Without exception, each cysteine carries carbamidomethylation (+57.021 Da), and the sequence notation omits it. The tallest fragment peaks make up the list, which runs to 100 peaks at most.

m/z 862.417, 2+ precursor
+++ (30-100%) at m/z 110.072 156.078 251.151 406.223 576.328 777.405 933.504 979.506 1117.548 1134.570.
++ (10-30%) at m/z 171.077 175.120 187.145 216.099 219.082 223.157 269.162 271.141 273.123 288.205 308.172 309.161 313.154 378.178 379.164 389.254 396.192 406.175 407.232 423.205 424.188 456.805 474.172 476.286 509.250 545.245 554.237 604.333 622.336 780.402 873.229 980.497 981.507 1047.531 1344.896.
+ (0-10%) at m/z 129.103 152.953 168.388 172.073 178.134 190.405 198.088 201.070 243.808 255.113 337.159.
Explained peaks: y1 (156.078), y2 (269.162), y3 (406.223), y5 (576.328), y7 (777.405), y9 (933.504), y10 (1047.531), y11 (1134.570), b2 (219.082), y2-18 (251.151), y11-17 (1117.548), b2-18 (201.070), b5-17 (474.172), NG internal (172.073), TN-18 internal (198.088), TN internal (216.099), TNG-18 internal (255.113), NGV internal (271.141), TNG internal (273.123), GLH internal (308.172), imm. H (110.072)
Suggested sequence: MSTNGVSNGVSNGLHLH
Confidence in the match: secure, 99%
PTMs: none; Share of listed intensity explained: 60%; Organism: Homo sapiens; Precursor neutral mass: 1722.819 Da; Residues the ladder does not order: M1-S2, T3-V6, G9-V10, S11-N12, G13-L14

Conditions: The origin of the sample is Homo sapiens. Fragmentation type: HCD.